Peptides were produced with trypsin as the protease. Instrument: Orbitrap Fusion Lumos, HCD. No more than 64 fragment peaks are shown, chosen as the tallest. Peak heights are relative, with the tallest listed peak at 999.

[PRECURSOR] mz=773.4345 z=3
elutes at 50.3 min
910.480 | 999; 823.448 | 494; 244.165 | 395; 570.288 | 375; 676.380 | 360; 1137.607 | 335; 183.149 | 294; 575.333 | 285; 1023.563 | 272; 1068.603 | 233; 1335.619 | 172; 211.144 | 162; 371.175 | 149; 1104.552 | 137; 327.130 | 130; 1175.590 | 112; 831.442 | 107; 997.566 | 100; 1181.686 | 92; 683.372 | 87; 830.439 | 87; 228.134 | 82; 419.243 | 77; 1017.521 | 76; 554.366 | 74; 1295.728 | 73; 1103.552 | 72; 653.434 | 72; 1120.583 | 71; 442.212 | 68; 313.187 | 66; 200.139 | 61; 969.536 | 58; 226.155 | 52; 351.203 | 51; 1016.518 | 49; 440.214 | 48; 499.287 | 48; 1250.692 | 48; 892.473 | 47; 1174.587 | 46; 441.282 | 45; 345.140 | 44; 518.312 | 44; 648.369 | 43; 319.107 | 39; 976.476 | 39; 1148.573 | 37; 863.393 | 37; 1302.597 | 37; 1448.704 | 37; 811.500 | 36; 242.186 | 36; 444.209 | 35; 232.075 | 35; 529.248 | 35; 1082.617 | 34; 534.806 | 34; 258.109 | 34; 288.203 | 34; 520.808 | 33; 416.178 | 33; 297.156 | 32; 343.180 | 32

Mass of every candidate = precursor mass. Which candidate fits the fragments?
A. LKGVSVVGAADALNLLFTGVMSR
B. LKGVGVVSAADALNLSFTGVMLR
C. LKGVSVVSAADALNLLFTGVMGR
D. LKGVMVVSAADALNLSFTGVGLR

B - LKGVGVVSAADALNLSFTGVMLR. How many b and y ions match? 13 for A, 21 for B, 1 for C and 2 for D.

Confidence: almost certain, 99%
Peak identities:
  288.20 y2
  419.24 y3
  518.31 y4
  575.33 y5
  676.38 y6
  823.45 y7
  910.48 y8
  1023.56 y9
  1137.61 y10
  1250.69 y11
  242.19 b2
  554.37 b6
  653.43 b7
  811.50 b9
  997.57 b11
  499.29 b11++
  1068.60 b12
  534.81 b12++
  1181.69 b13
  1295.73 b14
  648.37 b14++
  892.47 y8-H2O
  1120.58 y10-NH3
  200.14 int(LN-CO)
  228.13 int(LN)
  258.11 int(AAD)
  313.19 int(GVGV)
  345.14 int(SAAD)